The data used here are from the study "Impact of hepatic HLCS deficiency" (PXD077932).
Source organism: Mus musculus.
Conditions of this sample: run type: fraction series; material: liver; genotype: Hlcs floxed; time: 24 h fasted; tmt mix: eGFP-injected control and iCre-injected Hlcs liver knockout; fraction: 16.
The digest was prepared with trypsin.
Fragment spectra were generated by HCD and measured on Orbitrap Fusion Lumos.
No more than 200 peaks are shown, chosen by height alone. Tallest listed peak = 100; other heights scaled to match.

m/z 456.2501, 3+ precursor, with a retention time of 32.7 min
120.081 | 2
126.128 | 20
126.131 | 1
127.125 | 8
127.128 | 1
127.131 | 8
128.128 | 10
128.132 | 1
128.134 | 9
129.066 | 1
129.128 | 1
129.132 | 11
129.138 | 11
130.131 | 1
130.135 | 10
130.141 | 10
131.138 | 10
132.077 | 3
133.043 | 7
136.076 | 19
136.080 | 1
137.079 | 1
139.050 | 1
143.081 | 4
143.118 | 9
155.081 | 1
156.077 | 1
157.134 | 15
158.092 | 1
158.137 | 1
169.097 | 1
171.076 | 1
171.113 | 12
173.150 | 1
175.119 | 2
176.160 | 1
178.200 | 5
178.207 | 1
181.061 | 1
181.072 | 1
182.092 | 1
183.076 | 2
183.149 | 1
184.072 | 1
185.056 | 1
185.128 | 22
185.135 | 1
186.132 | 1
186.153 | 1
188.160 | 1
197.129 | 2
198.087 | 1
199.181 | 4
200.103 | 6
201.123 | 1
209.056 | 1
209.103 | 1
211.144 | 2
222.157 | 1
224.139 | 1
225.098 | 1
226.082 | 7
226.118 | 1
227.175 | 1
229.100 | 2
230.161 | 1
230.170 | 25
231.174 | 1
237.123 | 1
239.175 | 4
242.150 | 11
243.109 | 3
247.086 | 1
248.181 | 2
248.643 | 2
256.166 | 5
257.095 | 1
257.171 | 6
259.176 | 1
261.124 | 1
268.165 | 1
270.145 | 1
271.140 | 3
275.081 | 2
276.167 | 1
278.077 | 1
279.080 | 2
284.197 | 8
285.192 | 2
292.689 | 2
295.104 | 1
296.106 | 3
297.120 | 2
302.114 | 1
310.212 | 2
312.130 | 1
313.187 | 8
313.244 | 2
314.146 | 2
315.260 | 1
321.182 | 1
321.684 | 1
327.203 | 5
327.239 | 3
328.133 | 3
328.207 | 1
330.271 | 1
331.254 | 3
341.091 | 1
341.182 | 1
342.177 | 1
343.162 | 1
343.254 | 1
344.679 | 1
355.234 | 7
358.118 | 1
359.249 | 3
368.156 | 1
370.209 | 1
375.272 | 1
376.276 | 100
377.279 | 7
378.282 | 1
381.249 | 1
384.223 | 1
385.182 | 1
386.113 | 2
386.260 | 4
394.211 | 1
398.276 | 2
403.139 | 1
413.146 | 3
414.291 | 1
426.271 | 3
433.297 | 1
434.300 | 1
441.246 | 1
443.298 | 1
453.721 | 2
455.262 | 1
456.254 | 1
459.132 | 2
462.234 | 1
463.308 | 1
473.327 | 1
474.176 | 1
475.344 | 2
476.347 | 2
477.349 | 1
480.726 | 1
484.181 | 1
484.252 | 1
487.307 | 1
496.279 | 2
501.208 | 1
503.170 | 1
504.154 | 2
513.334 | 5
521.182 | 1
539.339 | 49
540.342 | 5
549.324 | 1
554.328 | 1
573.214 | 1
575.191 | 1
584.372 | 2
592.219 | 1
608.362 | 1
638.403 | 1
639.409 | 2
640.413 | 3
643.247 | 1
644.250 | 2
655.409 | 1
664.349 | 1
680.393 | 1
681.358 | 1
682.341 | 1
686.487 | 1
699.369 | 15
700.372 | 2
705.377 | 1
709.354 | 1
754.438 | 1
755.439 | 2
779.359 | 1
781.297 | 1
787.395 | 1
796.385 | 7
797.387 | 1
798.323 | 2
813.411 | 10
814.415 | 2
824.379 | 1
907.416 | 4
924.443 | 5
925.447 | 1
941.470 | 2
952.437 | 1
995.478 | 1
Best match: IAVAAQNC(+57.02)YK(+229.16)
Conf.: very strong, 99%
Runners-up: none
Mods: carbamidomethylation on C8 and a TMT 6/10/11-plex tag on K10 | Molecular formula: C57[13C]4H100N15[15N]O17S | Precursor error: +0.5 ppm | Matched intensity: 71% | Backbone bonds with an ion: 8 of 9 | Organism: Mus musculus | Measured neutral mass: 1365.728 Da
Identified fragments: 126.128: tag reporter; 126.131: tag reporter; 127.125: tag reporter; 127.128: tag reporter; 127.131: tag reporter; 128.128: tag reporter; 128.132: tag reporter; 128.134: tag reporter; 129.128: tag reporter; 129.132: tag reporter; 129.138: tag reporter; 130.131: tag reporter; 130.135: tag reporter; 130.141: tag reporter; 131.138: tag reporter; 133.043: C(cam) immonium; 136.076: Y immonium; 137.079: Y immonium 13C; 143.081: internal AA; 143.118: internal AV-CO; 157.134: a2; 158.137: a2 13C; 171.113: internal AV; 185.128: b2; 186.132: b2 13C; 200.103: internal AQ; 230.170: intact tag; 231.174: intact tag 13C; 242.150: internal AVA; 243.109: internal QN; 247.086: internal NC(+57.02)-CO; 271.140: internal AAQ; 275.081: internal NC(+57.02); 284.197: b3; 313.187: internal AVAA; 314.146: internal AQN; 327.239: a4; 355.234: b4; 359.249: y1-NH3; 370.209: internal VAAQ; 376.276: y1; 377.279: y1 13C; 378.282: y1 13C2; 385.182: internal AAQN; 398.276: a5; 403.139: internal QNC(+57.02); 426.271: b5; 474.176: internal AQNC(+57.02); 539.339: y2; 540.342: y2 13C; 554.328: b6; 681.358: y3-H2O; 682.341: y3-NH3; 699.369: y3; 700.372: y3 13C; 796.385: y4-NH3; 797.387: y4-NH3 13C; 813.411: y4; 814.415: y4 13C; 924.443: y5-NH3; 925.447: y5-NH3 13C; 941.470: y5; 995.478: y6-NH3